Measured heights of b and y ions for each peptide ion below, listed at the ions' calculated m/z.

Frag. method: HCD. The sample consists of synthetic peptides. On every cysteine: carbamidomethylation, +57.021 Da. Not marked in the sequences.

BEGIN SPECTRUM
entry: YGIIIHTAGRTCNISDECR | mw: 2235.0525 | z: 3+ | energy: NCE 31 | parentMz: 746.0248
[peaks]
175.119 5.38 [y1]; 221.092 11.92 [b2]; 334.176 40.06 [b3]; 447.260 19.51 [b4]; 464.192 14.79 [y3]; 560.344 2.89 [b5]; 666.251 6.02 [y5]; 684.293 6.66 [y11++];
697.403 5.57 [b6]; 719.812 15.59 [y12++]; 770.336 54.20 [y13++]; 798.451 2.21 [b7]; 838.865 100.00 [y14++]; 886.941 6.93 [b16++]; 893.378 2.38 [y7]; 895.407 67.77 [y15++];
951.949 30.91 [y16++]; 1037.002 5.17 [y18++]
END SPECTRUM

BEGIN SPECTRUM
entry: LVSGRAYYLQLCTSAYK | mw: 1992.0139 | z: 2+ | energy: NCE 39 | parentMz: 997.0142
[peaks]
147.113 80.08 [y1]; 213.160 23.94 [b2]; 300.192 5.05 [b3]; 310.176 73.44 [y2]; 381.213 24.11 [y3]; 455.743 7.68 [b8++]; 468.245 33.84 [y4]; 512.285 8.62 [b9++];
513.314 22.60 [b5]; 569.293 18.43 [y5]; 576.314 8.61 [b10++]; 584.352 6.62 [b6]; 632.856 8.31 [b11++]; 729.324 12.29 [y6]; 747.415 30.66 [b7]; 842.408 6.51 [y7];
910.478 65.43 [b8]; 940.472 16.65 [y16++]; 1023.562 80.37 [b9]; 1151.621 100.00 [b10]; 1264.705 29.52 [b11]; 1424.735 5.21 [b12]; 1612.815 6.23 [b14]; 1683.852 3.67 [b15]
END SPECTRUM

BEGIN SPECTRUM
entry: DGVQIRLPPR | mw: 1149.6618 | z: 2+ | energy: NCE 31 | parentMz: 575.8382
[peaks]
175.119 8.59 [y1]; 272.124 3.67 [b3]; 272.172 3.97 [y2]; 369.224 12.98 [y3]; 400.183 1.99 [b4]; 482.309 4.97 [y4]; 513.267 1.94 [b5]; 518.325 100.00 [y9++];
669.368 4.15 [b6]; 782.452 7.10 [b7]
END SPECTRUM

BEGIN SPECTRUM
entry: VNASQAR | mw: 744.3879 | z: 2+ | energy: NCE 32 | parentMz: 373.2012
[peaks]
175.119 98.63 [y1]; 214.119 23.91 [b2]; 246.156 16.20 [y2]; 374.215 21.77 [y3]; 461.247 54.79 [y4]; 532.284 99.56 [y5]; 646.327 100.00 [y6]
END SPECTRUM

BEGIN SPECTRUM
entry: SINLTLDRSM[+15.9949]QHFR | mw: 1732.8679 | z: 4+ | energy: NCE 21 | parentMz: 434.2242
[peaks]
175.119 1.41 [y1]; 201.123 24.05 [b2]; 315.166 1.74 [b3]; 402.533 1.78 [y9+++]; 436.216 11.03 [y10+++]; 473.910 20.24 [y11+++]; 489.240 3.34 [y7++]; 511.925 60.50 [y12+++];
529.298 4.40 [b5]; 546.754 8.73 [y8++]; 549.619 1.27 [y13+++]; 603.296 27.34 [y9++]; 653.820 100.00 [y10++]; 710.362 7.46 [y11++]
END SPECTRUM

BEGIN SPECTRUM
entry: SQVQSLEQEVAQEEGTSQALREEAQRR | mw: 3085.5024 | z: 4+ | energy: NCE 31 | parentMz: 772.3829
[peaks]
175.119 6.92 [y1]; 216.098 100.00 [b2]; 265.662 1.95 [y4++]; 315.166 24.13 [b3]; 330.183 1.62 [y5++]; 394.704 0.54 [y6++]; 443.225 3.41 [b4]; 529.297 0.61 [y8++];
544.280 1.10 [y14+++]; 564.815 0.37 [y9++]; 628.845 0.42 [y10++]; 629.980 1.30 [y16+++]; 643.341 0.93 [b6]; 653.659 4.83 [y17+++]; 672.361 1.17 [y11++]; 686.682 3.70 [y18+++];
722.884 0.53 [y12++]; 729.696 4.72 [y19+++]; 751.395 6.22 [y13++]; 772.383 18.93 [y20+++]; 772.384 18.93 [b7]; 815.397 20.79 [y21+++]; 815.916 4.93 [y14++]; 853.092 17.18 [y22+++];
880.438 5.53 [y15++]; 882.102 52.83 [y23+++]; 900.442 0.88 [b8]; 924.788 41.89 [y24+++]; 944.467 5.57 [y16++]; 957.811 41.75 [y25+++]; 971.471 3.55 [b26+++]; 979.986 11.05 [y17++];
1029.520 5.59 [y18++]; 1094.041 3.17 [y19++]; 1150.062 1.04 [b21++]; 1158.070 2.58 [y20++]; 1214.583 0.54 [b22++]; 1222.592 1.86 [y21++]; 1279.104 0.60 [b23++]; 1279.134 0.60 [y22++];
1314.623 0.70 [b24++]; 1322.650 1.86 [y23++]
END SPECTRUM

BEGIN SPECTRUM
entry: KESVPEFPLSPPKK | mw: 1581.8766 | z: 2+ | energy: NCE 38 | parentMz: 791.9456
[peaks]
147.113 3.96 [y1]; 258.145 15.94 [b2]; 275.208 6.80 [y2]; 345.177 6.88 [b3]; 372.261 22.47 [y3]; 409.208 1.93 [b7++]; 444.245 6.31 [b4]; 469.313 100.00 [y4];
556.345 15.95 [y5]; 570.327 1.13 [y10++]; 663.377 2.96 [y12++]; 669.429 1.07 [y6]; 670.341 1.50 [b6]; 766.482 18.95 [y7]; 817.409 4.19 [b7]; 913.551 7.84 [y8];
1042.593 1.10 [y9]; 1114.578 0.94 [b10]; 1139.646 21.57 [y10]; 1325.746 1.61 [y12]
END SPECTRUM

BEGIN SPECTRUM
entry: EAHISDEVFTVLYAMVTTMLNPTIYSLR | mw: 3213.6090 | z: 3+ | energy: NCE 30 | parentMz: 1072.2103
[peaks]
175.119 14.20 [y1]; 338.146 6.87 [b3]; 375.235 13.57 [y3]; 451.230 5.48 [b4]; 538.298 35.72 [y4]; 565.262 16.32 [b10++]; 614.796 26.17 [b11++]; 651.382 3.66 [y5];
671.338 56.10 [b12++]; 752.430 5.42 [y6]; 752.870 38.06 [b13++]; 782.332 7.04 [b7]; 788.388 55.13 [b14++]; 849.483 100.00 [y7]; 853.908 12.57 [b15++]; 881.400 25.95 [b8];
963.526 90.62 [y8]; 1028.468 7.68 [b9]; 1076.610 97.36 [y9]; 1129.516 14.01 [b10]; 1207.650 41.77 [y10]; 1228.584 23.10 [b11]; 1308.698 36.04 [y11]; 1341.668 16.58 [b12];
1409.746 45.70 [y12]; 1504.732 4.97 [b13]; 1508.814 12.46 [y13]
END SPECTRUM

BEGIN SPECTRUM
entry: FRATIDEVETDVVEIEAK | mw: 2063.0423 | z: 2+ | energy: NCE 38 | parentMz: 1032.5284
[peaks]
147.113 30.05 [y1]; 218.150 49.71 [y2]; 347.193 10.44 [y3]; 460.277 7.14 [y4]; 589.346 7.64 [b5]; 639.304 19.52 [b11++]; 704.373 50.15 [b6]; 833.415 43.04 [b7];
932.484 38.89 [b8]; 1061.526 19.03 [b9]; 1277.601 100.00 [b11]; 1376.669 22.07 [b12]; 1475.738 8.61 [b13]; 1604.780 20.26 [b14]
END SPECTRUM

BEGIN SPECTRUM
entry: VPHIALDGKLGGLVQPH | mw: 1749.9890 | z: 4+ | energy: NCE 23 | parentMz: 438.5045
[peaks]
127.068 0.14 [y2++]; 156.077 6.80 [y1]; 191.098 0.36 [y3++]; 197.128 0.59 [b2]; 224.139 1.09 [b4++]; 240.632 5.72 [y4++]; 253.130 15.84 [y2]; 259.658 5.62 [b5++];
297.174 0.24 [y5++]; 316.200 0.61 [b6++]; 334.187 5.36 [b3]; 373.713 2.08 [b7++]; 374.208 1.22 [y11+++]; 381.188 6.45 [y3]; 410.737 0.68 [y8++]; 411.903 2.71 [y12+++];
424.587 0.41 [b13+++]; 447.271 4.24 [b4]; 457.610 0.59 [b14+++]; 466.272 0.25 [b9++]; 473.277 2.68 [y14+++]; 474.785 0.83 [y9++]; 480.257 7.38 [y4]; 500.296 0.30 [b15+++];
503.296 11.63 [y10++]; 518.309 11.52 [b5]; 518.963 5.49 [y15+++]; 522.814 0.69 [b10++]; 551.314 100.00 [y16+++]; 551.324 100.00 [b11++]; 560.809 27.47 [y11++]; 579.835 10.27 [b12++];
593.341 0.66 [y5]; 617.351 12.56 [y12++]; 631.393 1.92 [b6]; 636.377 20.40 [b13++]; 650.362 1.61 [y6]; 652.870 6.96 [y13++]; 685.911 2.13 [b14++]; 707.383 4.89 [y7];
709.412 7.34 [y14++]; 746.420 1.03 [b7]; 749.941 0.40 [b15++]; 777.941 0.53 [y15++]; 803.441 0.60 [b8]; 820.468 3.43 [y8]; 931.536 0.39 [b9]
END SPECTRUM

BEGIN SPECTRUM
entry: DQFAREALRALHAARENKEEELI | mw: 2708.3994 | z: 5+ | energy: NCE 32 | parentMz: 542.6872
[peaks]
132.102 100.00 [y1]; 244.093 29.32 [b2]; 245.186 22.38 [y2]; 470.253 9.30 [b12+++]; 493.932 1.42 [b13+++]; 544.286 5.24 [b9++]; 569.645 4.82 [b15+++]; 579.804 9.07 [b10++];
580.301 31.10 [y9++]; 615.820 2.10 [y10++]; 631.350 2.43 [y16+++]; 632.314 2.21 [y5]; 636.346 19.54 [b11++]; 650.673 14.84 [b17+++]; 651.338 16.66 [y11++]; 655.029 3.59 [y17+++];
693.372 17.19 [b18+++]; 704.876 6.45 [b12++]; 736.386 14.88 [b19+++]; 747.342 3.16 [b6]; 779.400 31.54 [b20+++]; 822.414 30.35 [b21+++]
END SPECTRUM

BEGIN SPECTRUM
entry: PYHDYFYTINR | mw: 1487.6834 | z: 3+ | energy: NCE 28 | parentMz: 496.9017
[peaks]
175.119 5.31 [y1]; 201.627 1.97 [y3++]; 252.150 7.48 [y4++]; 257.108 4.70 [b4++]; 261.123 1.11 [b2]; 289.162 17.16 [y2]; 333.682 7.67 [y5++]; 338.640 14.16 [b5++];
398.182 38.57 [b3]; 402.246 36.94 [y3]; 407.216 1.74 [y6++]; 412.174 9.40 [b6++]; 493.706 1.63 [b7++]; 503.294 100.00 [y4]; 513.209 23.34 [b4]; 544.230 1.10 [b8++];
666.357 59.33 [y5]; 676.273 30.22 [b5]; 813.425 9.68 [y6]; 823.341 36.72 [b6]; 986.404 6.04 [b7]; 1087.452 1.67 [b8]
END SPECTRUM

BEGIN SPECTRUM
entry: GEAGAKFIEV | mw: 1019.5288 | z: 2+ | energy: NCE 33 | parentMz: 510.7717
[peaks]
118.086 80.66 [y1]; 187.071 100.00 [b2]; 247.129 6.26 [y2]; 258.108 13.75 [b3]; 315.130 4.29 [b4]; 360.213 1.38 [y3]; 386.167 13.09 [b5]; 452.232 1.69 [b9++];
507.281 2.42 [y4]; 514.262 11.48 [b6]; 635.376 8.70 [y5]; 661.330 43.26 [b7]; 706.413 4.05 [y6]; 763.435 14.65 [y7]; 774.414 31.18 [b8]; 834.472 19.65 [y8];
903.457 16.96 [b9]
END SPECTRUM